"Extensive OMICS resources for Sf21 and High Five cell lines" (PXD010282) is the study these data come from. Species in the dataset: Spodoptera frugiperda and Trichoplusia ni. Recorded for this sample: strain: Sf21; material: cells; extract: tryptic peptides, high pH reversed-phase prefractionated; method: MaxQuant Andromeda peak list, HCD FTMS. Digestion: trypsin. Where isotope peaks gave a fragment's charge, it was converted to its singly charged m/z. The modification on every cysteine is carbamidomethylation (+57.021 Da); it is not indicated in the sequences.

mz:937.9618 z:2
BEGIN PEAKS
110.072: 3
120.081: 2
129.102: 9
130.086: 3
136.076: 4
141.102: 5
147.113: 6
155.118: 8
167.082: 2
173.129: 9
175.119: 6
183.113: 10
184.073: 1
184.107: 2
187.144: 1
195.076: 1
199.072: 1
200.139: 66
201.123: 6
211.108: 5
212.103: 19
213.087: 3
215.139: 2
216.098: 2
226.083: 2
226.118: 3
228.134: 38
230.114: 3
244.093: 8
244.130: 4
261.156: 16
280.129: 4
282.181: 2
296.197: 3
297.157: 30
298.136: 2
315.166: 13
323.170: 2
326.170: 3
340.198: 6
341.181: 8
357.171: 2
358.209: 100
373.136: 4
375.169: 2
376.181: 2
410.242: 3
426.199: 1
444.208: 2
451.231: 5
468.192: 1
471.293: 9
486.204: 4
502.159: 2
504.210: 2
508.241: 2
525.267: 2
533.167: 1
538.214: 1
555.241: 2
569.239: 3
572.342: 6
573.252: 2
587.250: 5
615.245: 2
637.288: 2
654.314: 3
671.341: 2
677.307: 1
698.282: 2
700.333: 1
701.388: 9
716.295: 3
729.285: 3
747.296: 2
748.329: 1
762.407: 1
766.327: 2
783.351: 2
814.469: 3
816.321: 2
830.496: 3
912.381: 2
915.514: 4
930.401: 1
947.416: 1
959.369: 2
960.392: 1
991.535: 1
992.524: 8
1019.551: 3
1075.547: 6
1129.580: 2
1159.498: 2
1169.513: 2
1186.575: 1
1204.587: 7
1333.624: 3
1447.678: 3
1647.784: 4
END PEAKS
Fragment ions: 147.113 y1 +K | 261.156 y2 +N | 358.209 y3 +P | 471.293 y4 +I | 572.342 y5 +T | 701.388 y6 +E | 814.469 y7 +I | 915.514 y8 +T | 1075.547 y9 +C | 1204.587 y10 +E | 1333.624 y11 +E | 1447.678 y12 +N | 1647.784 y14 +SL | 228.134 b2 +NI | 315.166 b3 +S | 671.341 b6 +LNE | 129.102 y1-H2O | 130.086 y1-NH3 | 244.130 y2-NH3 | 340.198 y3-H2O | 341.181 y3-NH3 | 1186.575 y10-H2O | 211.108 b2-NH3 | 297.157 b3-H2O | 410.242 b4-H2O | 525.267 b5-NH3 | 654.314 b6-NH3 | 783.351 b7-NH3 | 200.139 a2 | 173.129 int IS-CO | 183.113 int IS-H2O | 184.107 int PN-CO | 187.144 int TI-CO | 201.123 int IS | 212.103 int PN | 215.139 int TI | 216.098 int NE-CO | 226.083 int NE-H2O | 244.093 int NE | 373.136 int NEE | 375.169 int CTI | 444.208 int SLNE | 504.210 int ECTI | 533.167 int NEEC
Sequences that fit:
* NISLNEECTIETIPNK | confident, 99%
Modifications: only the fixed ones; Mass error: -0.1 ppm; Matched intensity: 76%; Cleavages seen: 14 of 15; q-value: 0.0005; Stretches of unproven order: N1-I2